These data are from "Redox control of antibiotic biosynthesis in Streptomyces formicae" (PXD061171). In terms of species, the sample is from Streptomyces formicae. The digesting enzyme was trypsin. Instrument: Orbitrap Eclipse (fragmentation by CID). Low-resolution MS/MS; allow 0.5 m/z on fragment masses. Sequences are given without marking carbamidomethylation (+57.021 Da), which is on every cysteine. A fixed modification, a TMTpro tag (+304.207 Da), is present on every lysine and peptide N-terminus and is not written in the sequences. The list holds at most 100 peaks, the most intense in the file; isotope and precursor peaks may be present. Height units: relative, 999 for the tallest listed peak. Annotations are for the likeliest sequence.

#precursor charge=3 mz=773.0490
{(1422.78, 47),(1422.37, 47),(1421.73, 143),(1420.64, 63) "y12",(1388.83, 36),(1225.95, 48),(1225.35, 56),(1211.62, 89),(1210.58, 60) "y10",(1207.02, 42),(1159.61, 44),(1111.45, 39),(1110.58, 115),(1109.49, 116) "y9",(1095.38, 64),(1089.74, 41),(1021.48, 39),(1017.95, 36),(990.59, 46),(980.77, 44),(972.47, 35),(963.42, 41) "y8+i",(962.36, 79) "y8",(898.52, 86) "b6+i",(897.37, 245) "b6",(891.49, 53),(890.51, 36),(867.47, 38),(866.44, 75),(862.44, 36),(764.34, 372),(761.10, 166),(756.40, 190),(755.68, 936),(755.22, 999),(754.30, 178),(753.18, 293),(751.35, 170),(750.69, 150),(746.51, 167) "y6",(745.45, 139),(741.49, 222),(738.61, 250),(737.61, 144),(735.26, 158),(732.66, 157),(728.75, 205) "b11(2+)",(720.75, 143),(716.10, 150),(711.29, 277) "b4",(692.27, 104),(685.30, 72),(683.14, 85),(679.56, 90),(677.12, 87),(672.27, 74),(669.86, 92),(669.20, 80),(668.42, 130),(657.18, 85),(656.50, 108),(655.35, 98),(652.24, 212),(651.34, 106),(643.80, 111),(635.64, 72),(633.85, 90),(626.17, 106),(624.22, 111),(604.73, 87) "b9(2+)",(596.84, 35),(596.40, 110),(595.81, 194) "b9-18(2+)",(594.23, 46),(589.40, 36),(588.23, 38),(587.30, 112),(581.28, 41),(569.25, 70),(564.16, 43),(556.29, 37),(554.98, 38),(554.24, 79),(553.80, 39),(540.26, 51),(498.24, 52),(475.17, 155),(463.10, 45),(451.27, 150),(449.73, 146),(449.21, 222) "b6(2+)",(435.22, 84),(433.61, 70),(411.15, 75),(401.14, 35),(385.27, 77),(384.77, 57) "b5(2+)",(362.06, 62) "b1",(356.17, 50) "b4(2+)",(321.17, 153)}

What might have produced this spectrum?
GPHDGEPLTFTDEELAER
How sure: 99%